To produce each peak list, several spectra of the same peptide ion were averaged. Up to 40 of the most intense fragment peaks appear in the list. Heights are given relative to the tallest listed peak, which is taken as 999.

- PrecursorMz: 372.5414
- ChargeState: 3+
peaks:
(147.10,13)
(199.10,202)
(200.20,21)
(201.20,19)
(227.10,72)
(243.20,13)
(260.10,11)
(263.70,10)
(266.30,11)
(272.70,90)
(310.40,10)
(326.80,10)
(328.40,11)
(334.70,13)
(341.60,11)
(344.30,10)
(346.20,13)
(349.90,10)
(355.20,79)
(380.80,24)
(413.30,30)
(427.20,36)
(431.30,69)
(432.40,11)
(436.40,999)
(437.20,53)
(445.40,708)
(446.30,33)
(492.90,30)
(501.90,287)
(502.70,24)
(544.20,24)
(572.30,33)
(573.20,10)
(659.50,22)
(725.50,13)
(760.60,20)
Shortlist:
* LIETDIFHK: secure, 99%
PTMs: none | Formula: C52H82N12O15 | Intensity explained: 85% | Cleavages seen: 6 of 8 | Order not shown by the fragments: F7-K9
Annotation:
199.10,a2
227.10,b2
272.70,y4(2+)
380.80,y6(2+)
413.30,y3-H2O
431.30,y3
432.40,y3 iso1
436.40,y7-H2O(2+)
445.40,y7(2+)
492.90,y8-H2O(2+)
501.90,y8(2+)
544.20,y4
572.30,b5
573.20,b5 iso1
659.50,y5

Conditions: The sample analysed here came from Schizosaccharomyces pombe. Fragmentation: CID. Fragment tolerance: 0.5 m/z.